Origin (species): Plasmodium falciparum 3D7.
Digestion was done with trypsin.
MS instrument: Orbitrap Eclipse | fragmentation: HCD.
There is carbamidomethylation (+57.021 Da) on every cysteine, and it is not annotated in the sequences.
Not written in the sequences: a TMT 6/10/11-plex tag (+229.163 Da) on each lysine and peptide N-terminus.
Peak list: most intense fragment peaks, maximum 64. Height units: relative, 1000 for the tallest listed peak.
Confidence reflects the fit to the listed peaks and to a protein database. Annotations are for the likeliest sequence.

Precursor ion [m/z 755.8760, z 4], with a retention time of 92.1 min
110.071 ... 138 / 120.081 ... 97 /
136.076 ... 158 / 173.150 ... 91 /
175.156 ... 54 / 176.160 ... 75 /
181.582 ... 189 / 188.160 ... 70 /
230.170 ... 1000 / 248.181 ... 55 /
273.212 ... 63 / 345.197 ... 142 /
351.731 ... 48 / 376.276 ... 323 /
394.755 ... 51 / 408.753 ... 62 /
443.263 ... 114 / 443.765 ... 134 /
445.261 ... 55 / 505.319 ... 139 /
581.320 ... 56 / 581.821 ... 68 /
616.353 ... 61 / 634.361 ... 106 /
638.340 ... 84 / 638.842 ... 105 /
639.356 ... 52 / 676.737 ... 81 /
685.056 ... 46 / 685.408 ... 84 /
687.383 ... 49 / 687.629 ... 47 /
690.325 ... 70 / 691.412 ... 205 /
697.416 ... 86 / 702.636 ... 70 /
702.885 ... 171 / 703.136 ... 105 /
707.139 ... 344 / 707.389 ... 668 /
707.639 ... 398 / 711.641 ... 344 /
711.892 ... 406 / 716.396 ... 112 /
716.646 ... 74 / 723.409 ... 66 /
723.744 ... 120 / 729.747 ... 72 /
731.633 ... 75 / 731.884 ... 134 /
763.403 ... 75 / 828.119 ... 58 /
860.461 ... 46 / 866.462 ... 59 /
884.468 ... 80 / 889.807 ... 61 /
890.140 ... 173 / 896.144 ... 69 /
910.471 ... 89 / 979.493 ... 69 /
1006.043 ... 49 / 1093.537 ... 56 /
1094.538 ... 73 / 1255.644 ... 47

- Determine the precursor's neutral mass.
  Applying (m/z − 1.00728) × 4 yields 3019.475 Da.

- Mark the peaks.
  [(230.170, "tag ion"), (376.276, "y1+"), (345.197, "b1+"), (505.319, "y2+"), (443.263, "b4-H3PO4++"), (634.361, "y3+"), (638.842, "b7-H3PO4++ 13C"), (120.081, "imm F"), (910.471, "y5+"), (638.340, "b7-H3PO4++"), (763.403, "y4+"), (1094.538, "y7-H3PO4+ 13C"), (979.493, "y6-H3PO4+"), (581.821, "b6-H3PO4++ 13C"), (408.753, "b3++"), (616.353, "y3-H2O+"), (1093.537, "y7-H3PO4+"), (581.320, "b6-H3PO4++"), (351.731, "b2++")]

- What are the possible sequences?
  #1 DKNS[Phospho]FENVKNS[Phospho]FEEEK, probability 99%

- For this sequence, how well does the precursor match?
  Compared with the calculated m/z (755.8761), the error amounts to -0.1 ppm.

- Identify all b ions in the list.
  b1, b2 and b3.

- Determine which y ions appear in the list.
  y1, y2, y3, y4 and y5.

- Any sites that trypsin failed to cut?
  2, C-terminal to K2 and K9.